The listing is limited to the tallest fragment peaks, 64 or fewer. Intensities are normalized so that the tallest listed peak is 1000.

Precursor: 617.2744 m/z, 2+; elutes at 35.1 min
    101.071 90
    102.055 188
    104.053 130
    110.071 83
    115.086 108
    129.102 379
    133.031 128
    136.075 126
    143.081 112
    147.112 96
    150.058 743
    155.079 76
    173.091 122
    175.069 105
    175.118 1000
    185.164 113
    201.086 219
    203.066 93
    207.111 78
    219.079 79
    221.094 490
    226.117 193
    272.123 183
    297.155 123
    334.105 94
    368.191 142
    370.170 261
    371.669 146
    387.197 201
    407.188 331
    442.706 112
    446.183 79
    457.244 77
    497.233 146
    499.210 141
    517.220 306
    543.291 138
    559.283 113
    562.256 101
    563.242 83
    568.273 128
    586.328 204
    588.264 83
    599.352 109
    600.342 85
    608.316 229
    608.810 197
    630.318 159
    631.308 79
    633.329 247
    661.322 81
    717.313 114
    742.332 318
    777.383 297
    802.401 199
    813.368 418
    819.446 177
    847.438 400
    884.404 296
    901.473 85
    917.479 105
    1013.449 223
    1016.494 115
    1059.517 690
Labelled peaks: 101.071 is Q immonium | 102.055 is E immonium | 104.053 is M immonium | 150.058 is y1 | 175.069 is a2 | 203.066 is b2 | 221.094 is y2 | 272.123 is internal AAE | 297.155 is internal APQ | 368.191 is internal APQA | 371.669 is b7^2 | 407.188 is b8^2 | 442.706 is b9^2 | 446.183 is b4 | 497.233 is internal PQAAE | 499.210 is b5-H2O | 517.220 is b5 | 568.273 is internal PQAAEA | 717.313 is y7 | 742.332 is b7 | 813.368 is b8 | 884.404 is b9 | 1013.449 is b10
Interpretation: DSDKAPQAAEAM (very high, 99%)
Calculated mass: 1232.5343 Da
Error: -0.1 ppm
Explained intensity: 40%
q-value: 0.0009
Protein's organism: Vibrio cholerae
Neutral mass: 1232.534 Da

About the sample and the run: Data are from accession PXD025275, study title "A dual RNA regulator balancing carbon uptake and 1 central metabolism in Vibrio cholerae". The sample was taken from Vibrio cholerae O1 biovar El Tor str. N16961. Anti-FLAG co-immunoprecipitation from mid-log LB cultures; SP3 cleanup, reduction, alkylation, trypsin digestion; nanoLC on Acclaim PepMap C18 (50 cm) coupled to Q Exactive Plus; Proteome Discoverer SequestHT search. Sample conditions: material: cell lysate immunoprecipitate; genotype: wild type with SPA-tagged vcdP over-expression plasmid; treatment: anti-FLAG pull-down; medium: LB; time: mid-log phase. Protease used: trypsin. For these measurements the instrument was Q Exactive Plus and fragmentation was done by HCD.